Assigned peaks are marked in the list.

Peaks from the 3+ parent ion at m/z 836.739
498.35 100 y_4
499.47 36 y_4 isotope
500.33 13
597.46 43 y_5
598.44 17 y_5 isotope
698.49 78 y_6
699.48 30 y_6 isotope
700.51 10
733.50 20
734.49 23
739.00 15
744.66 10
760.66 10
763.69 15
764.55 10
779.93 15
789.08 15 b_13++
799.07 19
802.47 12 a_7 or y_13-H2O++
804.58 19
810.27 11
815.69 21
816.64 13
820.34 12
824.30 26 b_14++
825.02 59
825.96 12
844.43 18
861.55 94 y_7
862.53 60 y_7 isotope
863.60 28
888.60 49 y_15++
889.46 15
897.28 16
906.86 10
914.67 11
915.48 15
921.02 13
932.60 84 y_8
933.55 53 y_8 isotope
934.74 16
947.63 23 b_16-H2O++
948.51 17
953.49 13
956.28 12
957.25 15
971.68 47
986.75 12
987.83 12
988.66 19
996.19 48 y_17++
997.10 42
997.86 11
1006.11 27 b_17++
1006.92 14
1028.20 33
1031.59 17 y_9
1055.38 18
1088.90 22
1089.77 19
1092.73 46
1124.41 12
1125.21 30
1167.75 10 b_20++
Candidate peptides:
1) EMAWSKPGWDEC(cam)VAYTVPLIR, probability 0.99
Mods: carbamidomethylation on C12; Matched intensity: 49%; Backbone bonds with an ion: 9 of 20

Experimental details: Derived from Magallana gigas. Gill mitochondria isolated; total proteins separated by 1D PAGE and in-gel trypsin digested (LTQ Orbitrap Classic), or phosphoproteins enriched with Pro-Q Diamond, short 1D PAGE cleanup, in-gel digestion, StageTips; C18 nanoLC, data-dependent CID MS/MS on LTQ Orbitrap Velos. Experimental condition: material: gill mitochondria; extract: phosphoprotein-enriched mitochondrial proteins. The proteins had been digested by trypsin. The fragment scans are low resolution (about ±0.5 m/z).